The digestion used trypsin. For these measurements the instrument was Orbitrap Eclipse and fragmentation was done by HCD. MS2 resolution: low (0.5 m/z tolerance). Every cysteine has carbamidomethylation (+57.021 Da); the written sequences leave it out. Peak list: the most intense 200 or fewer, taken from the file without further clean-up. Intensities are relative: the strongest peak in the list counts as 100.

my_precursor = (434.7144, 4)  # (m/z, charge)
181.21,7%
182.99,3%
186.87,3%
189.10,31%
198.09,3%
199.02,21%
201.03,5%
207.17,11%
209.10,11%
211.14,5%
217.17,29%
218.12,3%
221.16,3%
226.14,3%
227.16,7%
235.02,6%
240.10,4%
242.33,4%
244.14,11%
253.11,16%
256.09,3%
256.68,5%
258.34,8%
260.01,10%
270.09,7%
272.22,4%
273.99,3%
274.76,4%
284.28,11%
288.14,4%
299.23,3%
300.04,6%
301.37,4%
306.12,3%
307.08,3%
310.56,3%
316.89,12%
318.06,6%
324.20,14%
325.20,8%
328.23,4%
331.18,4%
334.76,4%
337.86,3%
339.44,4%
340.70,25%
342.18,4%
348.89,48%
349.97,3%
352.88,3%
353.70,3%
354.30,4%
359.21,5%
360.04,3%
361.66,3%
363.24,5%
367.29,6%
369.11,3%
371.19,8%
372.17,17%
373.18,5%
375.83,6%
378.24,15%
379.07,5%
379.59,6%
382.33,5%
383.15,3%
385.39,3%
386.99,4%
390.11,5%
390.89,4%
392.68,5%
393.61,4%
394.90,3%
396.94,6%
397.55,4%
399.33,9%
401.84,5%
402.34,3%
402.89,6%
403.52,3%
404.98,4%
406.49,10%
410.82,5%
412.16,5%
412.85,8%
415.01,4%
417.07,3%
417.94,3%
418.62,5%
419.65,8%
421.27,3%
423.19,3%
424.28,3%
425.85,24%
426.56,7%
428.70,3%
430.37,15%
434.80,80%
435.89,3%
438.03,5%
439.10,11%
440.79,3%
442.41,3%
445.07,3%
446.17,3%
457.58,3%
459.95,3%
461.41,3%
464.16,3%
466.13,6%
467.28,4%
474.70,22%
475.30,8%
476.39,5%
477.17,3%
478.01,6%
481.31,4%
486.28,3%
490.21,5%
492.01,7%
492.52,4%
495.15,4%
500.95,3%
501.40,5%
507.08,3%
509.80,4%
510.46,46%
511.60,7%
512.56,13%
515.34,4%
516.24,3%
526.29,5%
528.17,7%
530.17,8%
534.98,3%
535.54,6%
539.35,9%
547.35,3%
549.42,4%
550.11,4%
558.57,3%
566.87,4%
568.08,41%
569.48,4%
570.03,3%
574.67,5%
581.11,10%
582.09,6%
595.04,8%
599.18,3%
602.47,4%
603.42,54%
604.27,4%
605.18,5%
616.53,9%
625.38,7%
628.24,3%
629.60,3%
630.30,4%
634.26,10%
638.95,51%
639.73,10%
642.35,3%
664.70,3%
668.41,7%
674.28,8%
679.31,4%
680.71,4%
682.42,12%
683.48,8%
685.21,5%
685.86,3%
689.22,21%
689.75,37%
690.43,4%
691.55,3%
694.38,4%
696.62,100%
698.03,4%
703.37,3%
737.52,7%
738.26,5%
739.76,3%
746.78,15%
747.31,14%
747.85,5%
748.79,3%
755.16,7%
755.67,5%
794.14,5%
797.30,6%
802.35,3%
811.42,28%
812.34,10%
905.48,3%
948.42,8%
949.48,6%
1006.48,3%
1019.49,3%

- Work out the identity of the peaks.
  y4 at 372.17, y7 at 696.62, y7^2+ at 348.89, y8 at 811.42, y8^2+ at 406.49, y9 at 948.42, y9^2+ at 474.70, y10 at 1019.49, y10^2+ at 510.46, y10^3+ at 340.70, y11^2+ at 568.08, y12^2+ at 603.42, y13^2+ at 638.95, y14^2+ at 689.75, y15^2+ at 746.78, b3 at 244.14, parent-H2O^4+ at 430.37, y4 isotope at 373.18, y8 isotope at 812.34, y9 isotope at 949.48

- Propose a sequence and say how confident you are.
  AATDTAADAHDPARPGAK - very strong

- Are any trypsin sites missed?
  No, none.

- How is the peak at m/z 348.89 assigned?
  The peak at m/z 348.89 is the ion y7^2+, which here means the last 7 residues (PARPGAK), charge 2+.

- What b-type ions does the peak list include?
  b3.